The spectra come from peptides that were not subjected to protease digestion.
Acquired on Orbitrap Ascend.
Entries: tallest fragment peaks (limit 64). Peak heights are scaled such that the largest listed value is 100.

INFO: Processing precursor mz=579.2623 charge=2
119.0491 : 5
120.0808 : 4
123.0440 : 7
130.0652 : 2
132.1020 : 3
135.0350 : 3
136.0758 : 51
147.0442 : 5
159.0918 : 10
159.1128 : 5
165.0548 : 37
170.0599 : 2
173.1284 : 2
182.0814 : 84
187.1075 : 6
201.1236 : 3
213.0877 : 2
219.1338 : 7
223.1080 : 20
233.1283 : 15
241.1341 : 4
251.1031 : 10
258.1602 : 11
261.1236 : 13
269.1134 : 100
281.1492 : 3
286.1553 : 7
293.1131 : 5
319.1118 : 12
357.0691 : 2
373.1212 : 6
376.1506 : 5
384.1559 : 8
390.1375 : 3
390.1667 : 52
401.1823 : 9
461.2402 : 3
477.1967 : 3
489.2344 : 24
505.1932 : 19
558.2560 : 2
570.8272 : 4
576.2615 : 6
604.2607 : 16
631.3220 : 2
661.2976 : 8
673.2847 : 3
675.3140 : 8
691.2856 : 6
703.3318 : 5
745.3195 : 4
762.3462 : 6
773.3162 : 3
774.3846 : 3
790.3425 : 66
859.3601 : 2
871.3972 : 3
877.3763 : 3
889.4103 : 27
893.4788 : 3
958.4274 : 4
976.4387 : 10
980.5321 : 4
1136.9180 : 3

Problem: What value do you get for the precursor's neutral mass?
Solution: That works out to 1156.510 Da: (m/z − 1.00728) × 2.

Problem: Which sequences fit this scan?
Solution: WVDPYEVSY
ID confidence: 99%

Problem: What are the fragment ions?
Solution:
y(1) +Y: 182.0814
y(2) +S: 269.1134
b(2) +WV: 286.1553
b(3) +D: 401.1823
b(5) +PY: 661.2976
b(6) +E: 790.3425
b(7) +V: 889.4103
b(8) +S: 976.4387
y(2)-H2O: 251.1031
b(7)-H2O: 871.3972
b(8)-H2O: 958.4274
a(2): 258.1602
a(6): 762.3462
VS-CO internal: 159.1128
VS internal: 187.1075
DP internal: 213.0877
PY-CO internal: 233.1283
PY internal: 261.1236
YE internal: 293.1131
DPY internal: 376.1506
PYE internal: 390.1667
PYEV internal: 489.2344
DPYE internal: 505.1932
imm Y: 136.0758
imm W: 159.0918

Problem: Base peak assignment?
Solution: The peak at m/z 269.1134 comes from y(2), that is, the last 2 residues (SY), charge 1+.

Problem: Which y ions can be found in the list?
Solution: y1 and y2.

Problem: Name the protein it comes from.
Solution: Protein BTG1 (BTG1, P62324), residues 105 to 113; the same sequence is also encoded elsewhere (other genes: 1).